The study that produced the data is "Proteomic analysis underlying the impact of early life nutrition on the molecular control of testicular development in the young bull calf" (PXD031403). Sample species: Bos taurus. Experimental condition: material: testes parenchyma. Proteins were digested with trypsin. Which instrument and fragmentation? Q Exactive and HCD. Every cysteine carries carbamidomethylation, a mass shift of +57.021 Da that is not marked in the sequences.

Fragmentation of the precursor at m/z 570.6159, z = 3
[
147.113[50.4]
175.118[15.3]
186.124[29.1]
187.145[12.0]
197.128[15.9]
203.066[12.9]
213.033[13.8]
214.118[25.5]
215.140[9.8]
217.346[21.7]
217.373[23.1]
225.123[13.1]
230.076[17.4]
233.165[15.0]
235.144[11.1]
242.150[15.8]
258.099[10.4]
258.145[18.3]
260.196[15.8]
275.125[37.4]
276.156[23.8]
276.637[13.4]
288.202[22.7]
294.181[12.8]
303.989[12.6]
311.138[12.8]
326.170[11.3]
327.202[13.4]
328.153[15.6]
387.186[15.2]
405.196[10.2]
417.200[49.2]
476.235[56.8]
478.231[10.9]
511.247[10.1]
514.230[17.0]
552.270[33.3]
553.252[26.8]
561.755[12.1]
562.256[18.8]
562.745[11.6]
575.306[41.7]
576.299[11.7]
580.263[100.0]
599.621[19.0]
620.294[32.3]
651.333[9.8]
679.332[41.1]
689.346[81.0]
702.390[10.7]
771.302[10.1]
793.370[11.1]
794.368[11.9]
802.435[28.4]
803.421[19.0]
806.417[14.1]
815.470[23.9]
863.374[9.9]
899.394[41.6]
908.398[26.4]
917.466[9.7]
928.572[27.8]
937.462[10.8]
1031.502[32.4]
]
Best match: HHAAYVNN(+0.98)LNVAEEK
Confidence: 90%
Alternative assignments: HHAAYVN(+0.98)NLNVAEEK, 5%
Mods: deamidation on N8 | Calculated mass: 1708.8169 Da | Bonds covered: 12 of 14 | Source protein: Superoxide dismutase [Mn], mitochondrial (SOD2, P41976) | Position in protein: 54-68 | Species: Bos taurus | Residues the ladder does not order: none
Assigned peaks, taking the likeliest candidate: {"b5": 580.263, "y6": 689.346, "y4": 476.235, "y1": 147.113, "b4": 417.200, "y5": 575.306, "b6": 679.332, "b2": 275.125, "a5": 552.270, "y9": 1031.502, "internal-VN-CO": 186.124, "y7": 802.435, "b8": 908.398, "internal-VN": 214.118, "y2": 276.156, "b5-H2O": 562.256, "y2-H2O": 258.145, "internal-NN(+0.98)": 230.076, "b3-H2O": 328.153, "y3-H2O": 387.186, "internal-LNV": 327.202, "b7": 793.370, "y3": 405.196, "b9²⁺": 511.247, "a6": 651.333, "y8": 917.466}